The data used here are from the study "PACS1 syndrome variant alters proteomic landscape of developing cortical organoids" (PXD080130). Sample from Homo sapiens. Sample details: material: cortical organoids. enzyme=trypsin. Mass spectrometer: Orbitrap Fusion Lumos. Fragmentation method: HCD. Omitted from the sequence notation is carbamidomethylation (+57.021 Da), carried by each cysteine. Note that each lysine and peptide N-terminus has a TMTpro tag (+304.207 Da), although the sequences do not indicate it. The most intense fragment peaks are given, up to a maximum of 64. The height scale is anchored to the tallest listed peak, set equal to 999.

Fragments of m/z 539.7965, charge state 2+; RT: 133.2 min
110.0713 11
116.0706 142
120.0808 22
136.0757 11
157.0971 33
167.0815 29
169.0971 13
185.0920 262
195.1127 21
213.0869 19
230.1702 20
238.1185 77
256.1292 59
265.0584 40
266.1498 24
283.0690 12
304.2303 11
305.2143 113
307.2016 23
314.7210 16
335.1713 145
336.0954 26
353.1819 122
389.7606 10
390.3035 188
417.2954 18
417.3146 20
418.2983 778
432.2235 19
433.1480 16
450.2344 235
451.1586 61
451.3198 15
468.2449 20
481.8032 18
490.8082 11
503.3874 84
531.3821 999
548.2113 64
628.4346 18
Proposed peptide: LIPPAS(+79.97)P
P(correct): 90%
Other possibilities: LLPPAS(+79.97)P (5%); ILPPAS(+79.97)P (5%)
I/L variants: identical fragment masses.
Modifications: phosphorylation on S6 | Elemental formula: C41[13C]7H81N8[15N]2O15P | Mass error: -1.1 ppm | Explained intensity: 86% | Backbone bonds with an ion: 5 of 6 | Observed mass: 1077.578 Da | Order taken from the database: P4-A5
Ions assigned, assuming the first:
116.0706: y(1)
169.0971: PA internal
185.0920: y(2)-H3PO4
195.1127: PP internal
256.1292: y(3)-H3PO4
265.0584: y(2)-H2O
266.1498: PPA internal
283.0690: y(2)
305.2143: intact tag
336.0954: y(3)-H2O
353.1819: y(4)-H3PO4
390.3035: a(1)
418.2983: b(1)
433.1480: y(4)-H2O
450.2344: y(5)-H3PO4
451.1586: y(4)
490.8082: parent-H3PO4^2
503.3874: a(2)
531.3821: b(2)
548.2113: y(5)
628.4346: b(3)